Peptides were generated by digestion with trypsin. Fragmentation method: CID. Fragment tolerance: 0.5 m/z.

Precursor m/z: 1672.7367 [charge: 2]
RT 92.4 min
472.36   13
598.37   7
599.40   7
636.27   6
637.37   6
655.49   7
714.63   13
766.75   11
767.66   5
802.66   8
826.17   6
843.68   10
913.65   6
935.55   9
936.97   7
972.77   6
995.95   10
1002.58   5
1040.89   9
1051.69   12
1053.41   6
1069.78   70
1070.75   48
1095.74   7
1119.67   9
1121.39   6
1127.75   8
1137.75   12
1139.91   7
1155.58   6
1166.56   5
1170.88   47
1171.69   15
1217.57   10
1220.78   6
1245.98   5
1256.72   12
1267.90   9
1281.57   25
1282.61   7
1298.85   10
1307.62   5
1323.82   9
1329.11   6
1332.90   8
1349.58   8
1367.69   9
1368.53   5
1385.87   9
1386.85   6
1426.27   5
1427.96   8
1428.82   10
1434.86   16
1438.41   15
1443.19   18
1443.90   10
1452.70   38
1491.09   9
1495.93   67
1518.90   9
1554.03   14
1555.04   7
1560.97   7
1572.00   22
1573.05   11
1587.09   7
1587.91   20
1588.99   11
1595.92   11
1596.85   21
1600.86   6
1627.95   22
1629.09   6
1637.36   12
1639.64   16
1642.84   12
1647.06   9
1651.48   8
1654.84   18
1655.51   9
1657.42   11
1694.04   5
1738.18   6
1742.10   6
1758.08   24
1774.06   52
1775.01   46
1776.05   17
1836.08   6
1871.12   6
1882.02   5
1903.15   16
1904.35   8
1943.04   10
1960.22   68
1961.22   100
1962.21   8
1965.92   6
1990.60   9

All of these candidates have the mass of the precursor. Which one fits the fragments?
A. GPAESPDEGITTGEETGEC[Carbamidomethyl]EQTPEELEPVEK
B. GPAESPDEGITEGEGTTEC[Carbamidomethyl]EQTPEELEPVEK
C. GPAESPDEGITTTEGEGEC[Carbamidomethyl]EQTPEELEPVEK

Choice C (GPAESPDEGITTTEGEGEC[Carbamidomethyl]EQTPEELEPVEK). b and y ions that find a matching peak: 19 for A, 16 for B and 22 for C.

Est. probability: 98%
Fragment ions: 472.36 y4 | 714.63 y6 | 843.68 y7 | 935.55 b10-H2O | 972.77 y8 | 1069.78 y9 | 1070.75 y9 isotope | 1095.74 y19++ | 1127.75 a12 | 1137.75 b12-H2O | 1170.88 y10 | 1171.69 y10 isotope | 1256.72 b13 | 1298.85 y11 | 1367.69 b14-H2O | 1368.53 b14-H2O isotope | 1385.87 b14 | 1386.85 b14 isotope | 1427.96 y12 | 1495.93 y27++ | 1554.03 b16-H2O | 1555.04 b16-H2O isotope | 1572.00 b16 | 1573.05 b16 isotope | 1587.91 y13 | 1588.99 y13 isotope | 1595.92 y29++ | 1758.08 b18 | 1774.06 y15 | 1775.01 y15 isotope | 1903.15 y16 | 1904.35 y16 isotope | 1943.04 y17-NH3 | 1960.22 y17 | 1961.22 y17 isotope